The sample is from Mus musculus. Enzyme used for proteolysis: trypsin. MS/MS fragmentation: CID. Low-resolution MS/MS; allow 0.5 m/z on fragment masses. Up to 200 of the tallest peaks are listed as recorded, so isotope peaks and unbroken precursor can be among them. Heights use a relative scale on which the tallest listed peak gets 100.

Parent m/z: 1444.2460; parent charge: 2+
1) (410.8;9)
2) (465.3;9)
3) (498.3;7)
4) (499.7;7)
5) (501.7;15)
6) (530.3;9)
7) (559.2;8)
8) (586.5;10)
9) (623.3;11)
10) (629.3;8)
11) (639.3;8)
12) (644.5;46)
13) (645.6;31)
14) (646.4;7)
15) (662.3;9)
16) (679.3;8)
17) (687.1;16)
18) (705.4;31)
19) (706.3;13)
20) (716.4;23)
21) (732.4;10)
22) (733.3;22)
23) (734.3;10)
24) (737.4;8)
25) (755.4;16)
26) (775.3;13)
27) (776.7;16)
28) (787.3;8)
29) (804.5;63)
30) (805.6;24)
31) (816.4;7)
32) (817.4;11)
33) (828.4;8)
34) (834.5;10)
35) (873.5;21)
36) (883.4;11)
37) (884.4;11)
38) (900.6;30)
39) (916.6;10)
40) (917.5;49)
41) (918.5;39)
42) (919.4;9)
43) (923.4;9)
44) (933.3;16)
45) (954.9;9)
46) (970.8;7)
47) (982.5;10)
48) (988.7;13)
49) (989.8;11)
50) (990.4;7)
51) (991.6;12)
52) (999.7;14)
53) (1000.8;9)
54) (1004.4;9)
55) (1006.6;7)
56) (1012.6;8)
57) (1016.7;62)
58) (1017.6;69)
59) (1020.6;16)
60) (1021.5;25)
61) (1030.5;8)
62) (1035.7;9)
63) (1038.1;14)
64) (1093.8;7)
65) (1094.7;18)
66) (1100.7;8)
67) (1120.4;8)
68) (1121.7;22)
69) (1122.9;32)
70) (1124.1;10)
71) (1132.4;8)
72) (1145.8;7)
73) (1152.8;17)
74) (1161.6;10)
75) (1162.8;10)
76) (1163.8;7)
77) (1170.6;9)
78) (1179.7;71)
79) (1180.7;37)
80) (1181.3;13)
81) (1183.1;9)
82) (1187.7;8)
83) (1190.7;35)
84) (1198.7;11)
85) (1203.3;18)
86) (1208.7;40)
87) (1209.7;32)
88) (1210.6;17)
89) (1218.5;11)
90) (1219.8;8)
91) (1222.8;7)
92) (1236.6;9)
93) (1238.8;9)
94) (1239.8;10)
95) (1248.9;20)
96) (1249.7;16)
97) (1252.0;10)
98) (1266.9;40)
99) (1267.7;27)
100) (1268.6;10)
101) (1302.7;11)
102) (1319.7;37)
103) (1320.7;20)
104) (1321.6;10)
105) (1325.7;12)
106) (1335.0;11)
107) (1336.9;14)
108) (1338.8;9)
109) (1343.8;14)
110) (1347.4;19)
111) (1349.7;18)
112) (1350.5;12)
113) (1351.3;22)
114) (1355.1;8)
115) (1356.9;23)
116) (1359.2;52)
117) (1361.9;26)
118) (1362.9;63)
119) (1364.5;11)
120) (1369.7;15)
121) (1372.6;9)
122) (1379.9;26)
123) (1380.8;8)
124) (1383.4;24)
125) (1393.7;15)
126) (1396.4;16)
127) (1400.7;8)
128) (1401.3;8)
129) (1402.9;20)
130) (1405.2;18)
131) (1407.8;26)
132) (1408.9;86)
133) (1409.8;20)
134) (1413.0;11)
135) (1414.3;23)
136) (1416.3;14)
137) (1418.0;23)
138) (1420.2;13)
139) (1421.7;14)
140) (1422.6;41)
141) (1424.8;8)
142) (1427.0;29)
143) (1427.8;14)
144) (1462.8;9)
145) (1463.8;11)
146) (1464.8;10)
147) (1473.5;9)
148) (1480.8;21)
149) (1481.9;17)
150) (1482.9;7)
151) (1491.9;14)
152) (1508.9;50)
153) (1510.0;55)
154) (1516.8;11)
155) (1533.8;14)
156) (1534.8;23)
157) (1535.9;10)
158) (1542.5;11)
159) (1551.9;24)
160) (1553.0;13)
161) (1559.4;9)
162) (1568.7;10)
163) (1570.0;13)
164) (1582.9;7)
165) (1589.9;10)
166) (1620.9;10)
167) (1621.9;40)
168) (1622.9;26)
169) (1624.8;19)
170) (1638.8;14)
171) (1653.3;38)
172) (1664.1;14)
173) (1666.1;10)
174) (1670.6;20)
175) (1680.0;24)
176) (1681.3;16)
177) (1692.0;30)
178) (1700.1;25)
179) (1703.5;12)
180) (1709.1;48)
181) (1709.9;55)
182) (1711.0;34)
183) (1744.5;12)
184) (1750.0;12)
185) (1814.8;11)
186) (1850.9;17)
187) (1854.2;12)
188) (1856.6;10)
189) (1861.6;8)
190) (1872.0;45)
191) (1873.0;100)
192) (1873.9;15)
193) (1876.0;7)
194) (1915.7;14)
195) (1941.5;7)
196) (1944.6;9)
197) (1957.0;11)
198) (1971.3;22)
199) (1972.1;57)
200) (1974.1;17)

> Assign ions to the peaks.
m/z 644.5: y5
m/z 873.5: y7
m/z 1020.6: y8
m/z 1121.7: y9
m/z 1208.7: y10
m/z 1407.8: y12
m/z 1508.9: y13
m/z 1621.9: y14
m/z 1709.1: y15
m/z 1872.0: y16
m/z 586.5: b4
m/z 804.5: b6
m/z 917.5: b7
m/z 1016.7: b8
m/z 1179.7: b9
m/z 1266.9: b10
m/z 1379.9: b11
m/z 1480.8: b12
m/z 1551.9: b13
m/z 1680.0: b14
m/z 1190.7: y10-H2O
m/z 1319.7: y11-NH3
m/z 1692.0: y15-NH3
m/z 716.4: b5-NH3
m/z 787.3: b6-NH3
m/z 900.6: b7-NH3
m/z 999.7: b8-NH3
m/z 1162.8: b9-NH3
m/z 1361.9: b11-H2O
m/z 1463.8: b12-NH3
m/z 1750.0: b15-NH3
m/z 1238.8: a10
m/z 805.6: b6 iso1
m/z 1000.8: b8-NH3 iso1
m/z 1163.8: b9-NH3 iso1
m/z 1180.7: b9 iso1
m/z 1209.7: y10 iso1
m/z 1267.7: b10 iso1
m/z 1320.7: y11-NH3 iso1
m/z 1380.8: b11 iso1
m/z 1464.8: b12-NH3 iso1
m/z 1481.9: b12 iso1
m/z 1510.0: y13 iso1
m/z 1553.0: b13 iso1
m/z 1622.9: y14 iso1
m/z 1709.9: y15 iso1

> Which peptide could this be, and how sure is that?
1) [+229.1629]-NGQGFALVYSITAQSTFNDLQDLR, 99%

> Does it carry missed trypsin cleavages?
Missed sites: 0.

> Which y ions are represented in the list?
y5, y7, y8, y9, y10, y12, y13, y14, y15 and y16.

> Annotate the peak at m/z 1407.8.
Identity of m/z 1407.8: y12 - the last 12 residues (AQSTFNDLQDLR), charge 1+.